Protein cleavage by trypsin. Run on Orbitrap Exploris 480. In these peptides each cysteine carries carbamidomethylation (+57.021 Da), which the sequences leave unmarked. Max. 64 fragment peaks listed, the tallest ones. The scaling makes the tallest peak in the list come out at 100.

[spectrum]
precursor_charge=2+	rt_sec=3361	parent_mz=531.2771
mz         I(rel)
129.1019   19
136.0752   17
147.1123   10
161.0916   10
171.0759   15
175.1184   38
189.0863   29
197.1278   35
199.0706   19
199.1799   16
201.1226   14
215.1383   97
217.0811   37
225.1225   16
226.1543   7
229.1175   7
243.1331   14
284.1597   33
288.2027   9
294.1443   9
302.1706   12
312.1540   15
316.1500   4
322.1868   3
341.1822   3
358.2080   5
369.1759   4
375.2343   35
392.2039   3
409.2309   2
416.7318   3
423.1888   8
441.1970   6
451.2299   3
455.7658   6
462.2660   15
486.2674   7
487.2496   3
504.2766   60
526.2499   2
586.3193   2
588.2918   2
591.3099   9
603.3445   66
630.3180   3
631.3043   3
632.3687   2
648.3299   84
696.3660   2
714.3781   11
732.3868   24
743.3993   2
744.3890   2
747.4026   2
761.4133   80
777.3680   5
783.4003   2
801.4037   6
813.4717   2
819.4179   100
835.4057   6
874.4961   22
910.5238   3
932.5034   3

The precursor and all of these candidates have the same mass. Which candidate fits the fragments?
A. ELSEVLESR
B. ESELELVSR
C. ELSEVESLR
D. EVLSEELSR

C

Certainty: 0.99
Peak labels:
175.1184 → y1
288.2027 → y2
375.2343 → y3
504.2766 → y4
603.3445 → y5
732.3868 → y6
819.4179 → y7
932.5034 → y8
243.1331 → b2
358.2080 → y3-NH3
486.2674 → y4-H2O
487.2496 → y4-NH3
586.3193 → y5-NH3
714.3781 → y6-H2O
801.4037 → y7-H2O
225.1225 → b2-H2O
312.1540 → b3-H2O
441.1970 → b4-H2O
215.1383 → a2
302.1706 → a3
189.0863 → SE-CO internal
199.0706 → SE-H2O internal
201.1226 → LS internal
217.0811 → SE internal
229.1175 → EV internal
316.1500 → SEV internal